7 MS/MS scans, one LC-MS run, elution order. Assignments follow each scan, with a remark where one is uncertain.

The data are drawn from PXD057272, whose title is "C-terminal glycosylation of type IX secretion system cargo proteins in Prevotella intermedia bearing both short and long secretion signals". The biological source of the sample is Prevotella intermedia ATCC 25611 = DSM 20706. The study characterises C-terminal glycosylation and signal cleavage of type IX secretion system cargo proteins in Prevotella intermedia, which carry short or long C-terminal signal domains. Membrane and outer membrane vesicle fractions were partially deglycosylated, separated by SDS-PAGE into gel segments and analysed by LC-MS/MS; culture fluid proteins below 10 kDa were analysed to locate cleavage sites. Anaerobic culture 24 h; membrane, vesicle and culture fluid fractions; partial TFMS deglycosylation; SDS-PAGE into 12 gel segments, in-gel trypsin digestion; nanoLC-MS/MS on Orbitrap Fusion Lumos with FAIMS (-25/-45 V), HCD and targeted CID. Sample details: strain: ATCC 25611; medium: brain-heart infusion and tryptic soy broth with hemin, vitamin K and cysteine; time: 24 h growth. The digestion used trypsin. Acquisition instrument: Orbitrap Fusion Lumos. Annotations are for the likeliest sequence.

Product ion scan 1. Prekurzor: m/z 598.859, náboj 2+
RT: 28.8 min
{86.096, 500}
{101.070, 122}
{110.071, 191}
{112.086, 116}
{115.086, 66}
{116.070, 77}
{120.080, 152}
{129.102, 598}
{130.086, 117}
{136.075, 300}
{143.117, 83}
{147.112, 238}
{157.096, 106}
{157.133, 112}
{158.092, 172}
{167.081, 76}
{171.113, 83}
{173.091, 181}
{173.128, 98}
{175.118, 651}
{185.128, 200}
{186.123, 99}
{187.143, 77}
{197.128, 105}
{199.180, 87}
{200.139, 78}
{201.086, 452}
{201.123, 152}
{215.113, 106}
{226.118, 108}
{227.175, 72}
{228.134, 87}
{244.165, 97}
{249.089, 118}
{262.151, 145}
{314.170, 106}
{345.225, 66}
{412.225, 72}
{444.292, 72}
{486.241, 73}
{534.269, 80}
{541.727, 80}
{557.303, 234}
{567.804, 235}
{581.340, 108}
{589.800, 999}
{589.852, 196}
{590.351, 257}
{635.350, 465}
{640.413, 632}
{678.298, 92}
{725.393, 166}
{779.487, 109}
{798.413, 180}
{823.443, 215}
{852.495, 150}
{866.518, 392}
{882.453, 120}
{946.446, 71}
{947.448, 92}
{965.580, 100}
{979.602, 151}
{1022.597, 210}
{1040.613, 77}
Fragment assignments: y(1) = 175.118, y(6) = 640.413, immonium L/I = 86.096, b(2) = 201.086, y(8)-NH3 = 866.518, p-NH3++ = 590.351, b(5) = 557.303, b(10) = 1022.597, p-H2O++ = 589.852, a(2) = 173.091, y(1)-NH3 = 158.092, int. IS = 201.123, y(9)-NH3 = 979.602, b(8) = 852.495, immonium R-NH3 = 112.086, y(7)-NH3 = 779.487, y(2)-NH3 = 215.113, b(3) = 314.170, int. PV = 197.128, b(9) = 965.580, int. IS-CO = 173.128, int. LG-CO = 143.117, int. LG = 171.113, y(4) = 444.292, y(3) = 345.225
Call: GE(+14.02)ISRPVVLGR 90%
Monoisotopic mass: 1195.7037 Da; Share of listed intensity explained: 45%; Bonds covered: 7 of 10; From protein: Urocanate hydratase (hutU, A0A2A6EE48); Species: Prevotella intermedia

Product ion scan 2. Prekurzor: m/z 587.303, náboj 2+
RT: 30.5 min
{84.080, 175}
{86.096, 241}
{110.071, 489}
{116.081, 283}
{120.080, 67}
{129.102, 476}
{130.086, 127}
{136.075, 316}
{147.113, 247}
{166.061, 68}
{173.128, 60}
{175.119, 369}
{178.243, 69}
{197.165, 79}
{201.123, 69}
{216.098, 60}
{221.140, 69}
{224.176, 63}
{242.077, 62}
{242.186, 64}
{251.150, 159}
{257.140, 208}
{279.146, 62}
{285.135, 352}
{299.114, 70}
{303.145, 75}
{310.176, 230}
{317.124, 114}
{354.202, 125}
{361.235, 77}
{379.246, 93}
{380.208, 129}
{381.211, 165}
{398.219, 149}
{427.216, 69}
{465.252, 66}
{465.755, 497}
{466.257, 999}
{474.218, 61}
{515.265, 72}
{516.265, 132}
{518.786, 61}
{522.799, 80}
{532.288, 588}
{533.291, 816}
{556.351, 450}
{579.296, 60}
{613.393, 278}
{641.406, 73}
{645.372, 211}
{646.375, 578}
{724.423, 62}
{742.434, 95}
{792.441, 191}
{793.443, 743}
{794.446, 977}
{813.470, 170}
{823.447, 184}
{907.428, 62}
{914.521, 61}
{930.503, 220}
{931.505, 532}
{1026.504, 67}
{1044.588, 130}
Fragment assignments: y(1)-H2O = 129.102, y(5) = 613.393, y(1) = 147.113, immonium L/I = 86.096, immonium K-NH3 = 84.080, y(7) = 813.470, y(1)-NH3 = 130.086, y(6) = 742.434, y(2)-H2O = 242.186, y(6)-H2O = 724.423, b(3)-H2O = 242.077, y(8) = 914.521
Call: GSDTAEPE(+14.02)LIK 35%; other 65%

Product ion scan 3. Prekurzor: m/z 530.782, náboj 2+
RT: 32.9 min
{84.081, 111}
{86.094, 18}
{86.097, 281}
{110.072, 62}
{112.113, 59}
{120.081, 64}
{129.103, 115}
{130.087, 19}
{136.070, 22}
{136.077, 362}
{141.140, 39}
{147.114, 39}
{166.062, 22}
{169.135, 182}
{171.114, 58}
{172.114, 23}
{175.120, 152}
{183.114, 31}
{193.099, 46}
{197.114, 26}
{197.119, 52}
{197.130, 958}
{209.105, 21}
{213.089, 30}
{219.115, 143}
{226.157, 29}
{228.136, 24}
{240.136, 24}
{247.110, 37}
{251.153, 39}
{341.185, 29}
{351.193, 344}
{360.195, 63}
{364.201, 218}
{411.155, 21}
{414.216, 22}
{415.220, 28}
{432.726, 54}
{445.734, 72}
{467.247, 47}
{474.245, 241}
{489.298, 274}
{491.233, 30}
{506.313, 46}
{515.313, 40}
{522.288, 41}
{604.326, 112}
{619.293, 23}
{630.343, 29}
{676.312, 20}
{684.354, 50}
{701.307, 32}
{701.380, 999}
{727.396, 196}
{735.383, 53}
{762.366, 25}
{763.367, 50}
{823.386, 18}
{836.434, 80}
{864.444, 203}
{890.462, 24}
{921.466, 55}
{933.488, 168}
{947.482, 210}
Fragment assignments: y(5) = 701.380, b(2) = 197.130, immonium Y = 136.077, y(5)++ = 351.193, immonium L/I = 86.097, y(3) = 489.298, y(6) = 864.444, a(2) = 169.135, y(1) = 175.120, y(4) = 604.326, immonium K-NH3 = 84.081, b(3) = 360.195, a(1) = 112.113, y(7) = 921.466, y(6)++ = 432.726, y(5)-NH3 = 684.354, int. PD = 213.089, int. PDK = 341.185
Call: (+26.02)-IGYPDKWR 30%; other 70%

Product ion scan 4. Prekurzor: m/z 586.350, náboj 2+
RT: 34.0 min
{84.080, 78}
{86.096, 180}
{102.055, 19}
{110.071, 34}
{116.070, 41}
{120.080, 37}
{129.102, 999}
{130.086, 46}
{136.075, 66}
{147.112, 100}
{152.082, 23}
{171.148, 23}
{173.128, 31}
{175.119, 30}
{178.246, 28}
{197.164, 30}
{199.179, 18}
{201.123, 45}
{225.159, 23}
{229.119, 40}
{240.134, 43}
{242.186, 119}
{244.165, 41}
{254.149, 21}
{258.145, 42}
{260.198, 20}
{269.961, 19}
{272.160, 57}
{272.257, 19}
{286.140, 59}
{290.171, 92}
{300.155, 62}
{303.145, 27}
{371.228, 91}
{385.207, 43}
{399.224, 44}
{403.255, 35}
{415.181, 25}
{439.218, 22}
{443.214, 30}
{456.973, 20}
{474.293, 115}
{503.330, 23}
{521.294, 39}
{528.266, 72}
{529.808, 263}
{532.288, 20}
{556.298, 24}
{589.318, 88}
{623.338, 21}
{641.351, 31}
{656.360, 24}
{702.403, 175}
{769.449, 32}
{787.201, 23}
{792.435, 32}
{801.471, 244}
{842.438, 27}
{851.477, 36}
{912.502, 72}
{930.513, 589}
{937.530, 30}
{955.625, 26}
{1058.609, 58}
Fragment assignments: y(1)-H2O = 129.102, y(8) = 930.513, y(9)++ = 529.808, y(7) = 801.471, immonium L/I = 86.096, y(6) = 702.403, b(2) = 242.186, y(4) = 474.293, y(1) = 147.112, y(2) = 290.171, b(3) = 371.228, y(5) = 589.318, immonium K-NH3 = 84.080, y(8)-H2O = 912.502, int. IDA = 300.155, y(9) = 1058.609, y(2)-H2O = 272.160, y(1)-NH3 = 130.086, int. EV-CO = 201.123, int. VIDA = 399.224, int. KE-H2O = 240.134, int. KE = 258.145, int. EV = 229.119, y(9)-NH3++ = 521.294, y(3) = 403.255, b(7) = 769.449, int. DALE(+14.02) = 443.214, b(2)-NH3 = 225.159, immonium E = 102.055
Call: IKEVIDALE(+14.02)K 90%
Monoisotopic mass: 1170.6860 Da; Share of listed intensity explained: 78%; Bonds covered: 9 of 9

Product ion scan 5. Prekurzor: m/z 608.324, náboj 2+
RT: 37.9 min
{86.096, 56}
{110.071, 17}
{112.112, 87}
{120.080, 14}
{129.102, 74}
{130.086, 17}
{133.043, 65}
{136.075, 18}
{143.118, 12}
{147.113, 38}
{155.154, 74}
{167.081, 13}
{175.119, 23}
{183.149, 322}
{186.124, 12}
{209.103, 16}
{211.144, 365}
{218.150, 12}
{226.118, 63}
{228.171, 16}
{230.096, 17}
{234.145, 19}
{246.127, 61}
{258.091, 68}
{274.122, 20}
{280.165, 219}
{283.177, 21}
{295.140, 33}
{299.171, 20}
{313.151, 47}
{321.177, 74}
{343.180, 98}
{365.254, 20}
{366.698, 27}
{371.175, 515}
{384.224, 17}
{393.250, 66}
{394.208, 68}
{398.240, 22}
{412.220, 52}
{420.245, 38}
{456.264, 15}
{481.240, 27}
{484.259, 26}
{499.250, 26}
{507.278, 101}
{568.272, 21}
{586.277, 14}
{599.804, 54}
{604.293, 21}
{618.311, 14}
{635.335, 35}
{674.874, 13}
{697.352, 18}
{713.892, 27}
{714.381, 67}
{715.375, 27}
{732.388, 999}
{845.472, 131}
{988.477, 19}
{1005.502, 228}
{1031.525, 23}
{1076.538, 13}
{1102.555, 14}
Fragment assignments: y(7) = 732.388, b(3) = 371.175, b(2) = 211.144, a(2) = 183.149, y(9) = 1005.502, y(8) = 845.472, y(5) = 507.278, a(3) = 343.180, a(1) = 112.112, y(3) = 321.177, y(1)-H2O = 129.102, y(7)-H2O = 714.381, immonium C(cam) = 133.043, int. PQ = 226.118, int. C(+57.02)I-CO = 246.127, immonium L/I = 86.096, p-NH3++ = 599.804, int. PQSV = 412.220, int. PQS = 313.151, y(4) = 420.245, y(1) = 147.113, y(6) = 635.335, int. PQS-H2O = 295.140, y(7)++ = 366.698, b(4) = 484.259, int. PQSVS = 499.250, int. C(+57.02)I = 274.122, y(9)-NH3 = 988.477, y(2) = 234.145, y(1)-NH3 = 130.086, a(4) = 456.264, y(6)-NH3 = 618.311, y(10) = 1076.538
Call: (+26.02)-IAC(+57.02)IPQSVSSK 85%; other 15%
Monoisotopic mass: 1214.6329 Da; Share of listed intensity explained: 80%; Bonds covered: 10 of 10

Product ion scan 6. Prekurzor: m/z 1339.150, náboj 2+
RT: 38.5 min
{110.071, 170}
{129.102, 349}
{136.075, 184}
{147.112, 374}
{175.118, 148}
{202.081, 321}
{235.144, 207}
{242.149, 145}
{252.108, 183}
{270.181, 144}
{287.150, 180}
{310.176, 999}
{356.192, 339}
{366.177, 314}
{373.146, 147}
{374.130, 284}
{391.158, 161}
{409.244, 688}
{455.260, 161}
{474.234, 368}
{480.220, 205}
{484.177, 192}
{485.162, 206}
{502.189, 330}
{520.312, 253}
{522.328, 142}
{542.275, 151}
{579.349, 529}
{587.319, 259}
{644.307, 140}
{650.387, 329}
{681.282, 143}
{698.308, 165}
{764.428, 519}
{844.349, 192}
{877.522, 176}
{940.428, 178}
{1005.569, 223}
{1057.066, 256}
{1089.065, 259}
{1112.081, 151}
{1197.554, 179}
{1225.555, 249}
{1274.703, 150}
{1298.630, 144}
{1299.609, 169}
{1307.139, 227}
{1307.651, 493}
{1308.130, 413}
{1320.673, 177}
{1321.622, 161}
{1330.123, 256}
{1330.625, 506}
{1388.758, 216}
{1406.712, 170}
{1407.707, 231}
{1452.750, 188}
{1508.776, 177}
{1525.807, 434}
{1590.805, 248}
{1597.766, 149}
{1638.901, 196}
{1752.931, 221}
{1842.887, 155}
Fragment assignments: y(2) = 310.176, y(3) = 409.244, y(5) = 579.349, y(7) = 764.428, y(14)-CH4SO = 1525.807, y(1) = 147.112, int. PVYN = 474.234, y(1)-H2O = 129.102, int. QLN = 356.192, b(5) = 502.189, y(6) = 650.387, b(2) = 202.081, b(4) = 374.130, int. PVYNI = 587.319, b(11) = 1225.555, y(9) = 1005.569, y(16)-CH4SO = 1752.931, y(13)-CH4SO = 1388.758, b(5)-NH3 = 485.162, y(15)-CH4SO = 1638.901, b(5)-H2O = 484.177, b(8)-NH3 = 844.349, y(13) = 1452.750, immonium Y = 136.075, int. HN = 252.108, a(11) = 1197.554, immonium H = 110.071, b(7) = 698.308, int. VQLN = 455.260, y(12)-CH4SO = 1274.703, int. QL = 242.149, int. GIV = 270.181, b(7)-NH3 = 681.282, y(4) = 522.328
Call: SNGDQPVYNIHNSM(+15.99)VQLNAGIVYK 99%
Monoisotopic mass: 2676.2966 Da; Share of listed intensity explained: 60%; Bonds covered: 13 of 23

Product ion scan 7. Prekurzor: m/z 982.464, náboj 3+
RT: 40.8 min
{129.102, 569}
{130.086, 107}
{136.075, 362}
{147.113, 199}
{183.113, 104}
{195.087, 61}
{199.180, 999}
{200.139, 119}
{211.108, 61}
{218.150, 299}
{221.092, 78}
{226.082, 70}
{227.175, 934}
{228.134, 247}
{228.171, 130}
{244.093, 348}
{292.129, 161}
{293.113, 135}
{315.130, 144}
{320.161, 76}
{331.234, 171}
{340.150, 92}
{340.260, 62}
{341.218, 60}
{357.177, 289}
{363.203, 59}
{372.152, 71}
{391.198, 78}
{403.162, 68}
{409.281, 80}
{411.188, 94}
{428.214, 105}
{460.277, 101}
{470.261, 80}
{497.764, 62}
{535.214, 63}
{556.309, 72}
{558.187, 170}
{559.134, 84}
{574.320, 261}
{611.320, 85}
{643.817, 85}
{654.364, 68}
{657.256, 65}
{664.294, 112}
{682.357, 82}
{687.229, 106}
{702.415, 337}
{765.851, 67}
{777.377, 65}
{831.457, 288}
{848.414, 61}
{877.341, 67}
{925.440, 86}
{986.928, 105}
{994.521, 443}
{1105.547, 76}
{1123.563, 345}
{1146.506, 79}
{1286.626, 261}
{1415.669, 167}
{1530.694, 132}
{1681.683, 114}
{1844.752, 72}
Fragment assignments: a(2) = 199.180, b(2) = 227.175, y(1)-H2O = 129.102, y(8) = 994.521, immonium Y = 136.075, int. NE = 244.093, y(9) = 1123.563, y(6) = 702.415, y(2) = 218.150, int. LNE = 357.177, y(7) = 831.457, y(10) = 1286.626, y(5) = 574.320, int. LN = 228.134, y(1) = 147.113, y(3) = 331.234, int. KYC(+47.98)D = 558.187, int. AGY = 292.129, int. NEA = 315.130, int. EY = 293.113, int. VK = 228.171, y(2)-H2O = 200.139, y(13) = 1681.683, y(1)-NH3 = 130.086, y(15)++ = 986.928, int. LNEA = 428.214, y(4) = 460.277, y(10)++ = 643.817, int. YC(+47.98)DE = 559.134, int. LLNE = 470.261, y(18)++ = 1146.506, int. GY = 221.092, int. AGYV = 391.198, int. GYV = 320.161, y(9)-H2O = 1105.547, y(14) = 1844.752, y(5)-H2O = 556.309, int. NEAG = 372.152, int. NE-H2O = 226.082, b(3) = 340.260, y(8)++ = 497.764, int. LLN = 341.218
Call: LLLNEAGYVKYC(+47.98)DEYEYEKNEIAK 90%
Monoisotopic mass: 2944.3688 Da; Share of listed intensity explained: 83%; Bonds covered: 16 of 23